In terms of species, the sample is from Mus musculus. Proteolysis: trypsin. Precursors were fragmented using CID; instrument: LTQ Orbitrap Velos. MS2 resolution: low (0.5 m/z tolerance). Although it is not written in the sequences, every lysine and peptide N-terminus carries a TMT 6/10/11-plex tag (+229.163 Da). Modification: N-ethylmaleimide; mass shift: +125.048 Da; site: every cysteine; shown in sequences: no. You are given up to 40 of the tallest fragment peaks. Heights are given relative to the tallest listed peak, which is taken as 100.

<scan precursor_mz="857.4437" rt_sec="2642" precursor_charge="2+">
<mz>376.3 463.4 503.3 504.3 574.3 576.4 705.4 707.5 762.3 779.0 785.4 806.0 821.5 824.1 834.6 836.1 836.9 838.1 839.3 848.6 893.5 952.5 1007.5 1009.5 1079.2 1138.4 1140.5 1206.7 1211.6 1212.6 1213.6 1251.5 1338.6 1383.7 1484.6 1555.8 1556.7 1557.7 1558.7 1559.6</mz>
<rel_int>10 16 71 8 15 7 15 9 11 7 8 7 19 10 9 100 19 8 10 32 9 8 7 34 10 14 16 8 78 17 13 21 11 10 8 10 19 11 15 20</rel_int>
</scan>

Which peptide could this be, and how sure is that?
TGDAMGMNMISK (prob. 99%)

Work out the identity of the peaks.
| m/z | ion |
|---|---|
| 376.3 | y1 |
| 463.4 | y2 |
| 503.3 | b3 |
| 504.3 | b3+i |
| 574.3 | b4 |
| 576.4 | y3 |
| 705.4 | b5 |
| 707.5 | y4 |
| 762.3 | b6 |
| 821.5 | y5 |
| 848.6 | prec-H2O(2+) |
| 893.5 | b7 |
| 952.5 | y6 |
| 1007.5 | b8 |
| 1009.5 | y7 |
| 1138.4 | b9 |
| 1140.5 | y8 |
| 1211.6 | y9 |
| 1212.6 | y9+i |
| 1251.5 | b10 |
| 1338.6 | b11 |
| 1383.7 | y11 |

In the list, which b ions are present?
b3, b4, b5, b6, b7, b8, b9, b10 and b11.

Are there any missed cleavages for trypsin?
No missed cleavages.

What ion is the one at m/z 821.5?
The peak at m/z 821.5 is y5: the last 5 residues (NMISK), charge 1+.